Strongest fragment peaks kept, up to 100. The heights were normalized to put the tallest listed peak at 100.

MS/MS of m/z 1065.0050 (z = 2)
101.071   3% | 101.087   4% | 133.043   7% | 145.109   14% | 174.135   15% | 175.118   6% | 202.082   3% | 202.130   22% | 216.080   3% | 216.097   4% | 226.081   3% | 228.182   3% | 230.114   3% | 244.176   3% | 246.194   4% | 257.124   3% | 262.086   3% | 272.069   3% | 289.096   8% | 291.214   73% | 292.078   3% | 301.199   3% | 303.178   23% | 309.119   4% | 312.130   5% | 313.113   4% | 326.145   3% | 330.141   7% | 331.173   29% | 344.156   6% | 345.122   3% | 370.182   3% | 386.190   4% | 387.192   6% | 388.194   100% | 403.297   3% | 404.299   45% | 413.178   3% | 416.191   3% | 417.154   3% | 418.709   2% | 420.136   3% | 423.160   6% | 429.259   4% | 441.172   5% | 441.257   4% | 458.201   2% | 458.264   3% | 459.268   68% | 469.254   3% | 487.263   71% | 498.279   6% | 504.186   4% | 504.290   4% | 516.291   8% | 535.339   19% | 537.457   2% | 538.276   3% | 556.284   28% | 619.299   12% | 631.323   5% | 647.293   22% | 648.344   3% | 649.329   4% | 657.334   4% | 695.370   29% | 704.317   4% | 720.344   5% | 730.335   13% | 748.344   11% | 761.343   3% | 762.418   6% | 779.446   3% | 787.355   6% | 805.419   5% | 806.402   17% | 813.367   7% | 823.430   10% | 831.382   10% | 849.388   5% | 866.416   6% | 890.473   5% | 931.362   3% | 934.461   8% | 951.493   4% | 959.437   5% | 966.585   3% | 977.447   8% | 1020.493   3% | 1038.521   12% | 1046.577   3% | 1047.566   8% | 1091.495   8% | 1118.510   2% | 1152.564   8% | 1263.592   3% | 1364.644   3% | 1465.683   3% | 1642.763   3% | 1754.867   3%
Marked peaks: [(291.214, "y1+ +K(itraq4)"), (404.299, "y2+ +L"), (535.339, "y3+ +M"), (695.370, "y4+ +C(cam)"), (823.430, "y5+ +Q"), (951.493, "y6+ +Q"), (1038.521, "y7+ +S"), (1152.564, "y8+ +N"), (1642.763, "y12+"), (202.130, "b1+ +(itraq4)-G"), (331.173, "b2+ +E"), (388.194, "b3+ +G"), (487.263, "b4+ +V"), (647.293, "b5+ +C(cam)"), (748.344, "b6+ +T"), (849.388, "b7+ +T"), (977.447, "b8+ +Q"), (1091.495, "b9+ +N"), (806.402, "y5-NH3+"), (934.461, "y6-NH3+"), (1263.592, "y9-NH3+"), (1364.644, "y10-NH3+"), (1465.683, "y11-NH3+"), (813.367, "y12-NH3++"), (370.182, "b3-H2O+"), (469.254, "b4-H2O+"), (730.335, "b6-H2O+"), (831.382, "b7-H2O+"), (959.437, "b8-H2O+"), (174.135, "a1+"), (303.178, "a2+"), (459.268, "a4+"), (619.299, "a5+"), (720.344, "a6+"), (202.082, "internal NS"), (216.097, "internal SQ"), (230.114, "internal TQ"), (257.124, "internal QQ"), (262.086, "internal C(cam)T"), (289.096, "internal QC(cam)"), (292.078, "internal C(cam)M"), (312.130, "internal QNS-H2O"), (326.145, "internal TQN-H2O"), (330.141, "internal QNS"), (344.156, "internal TQN"), (417.154, "internal QQC(cam)"), (420.136, "internal QC(cam)M"), (458.201, "internal QNSQ"), (504.186, "internal SQQC(cam)"), (101.071, "Q immonium"), (133.043, "C(cam) immonium"), (145.109, "cleaved tag")]
Sequence: (itraq4)-GEGVC(cam)TTQNSQQC(cam)MLK(itraq4) - very strong
Modifications: an iTRAQ 4-plex tag on the N-terminus, carbamidomethylation on C5, carbamidomethylation on C13 and an iTRAQ 4-plex tag on K16
Theoretical neutral mass: 2127.9955 Da
Error: -0.0 ppm
Intensity explained: 78%
Bonds covered: 15 of 15
Organism: Mus musculus
Order not shown by the fragments: none

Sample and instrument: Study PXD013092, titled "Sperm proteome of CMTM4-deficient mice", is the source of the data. This one is from Mus musculus. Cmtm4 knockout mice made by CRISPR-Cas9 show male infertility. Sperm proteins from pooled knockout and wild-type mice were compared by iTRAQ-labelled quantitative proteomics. Digested with trypsin. What were the spectra measured on? Q Exactive.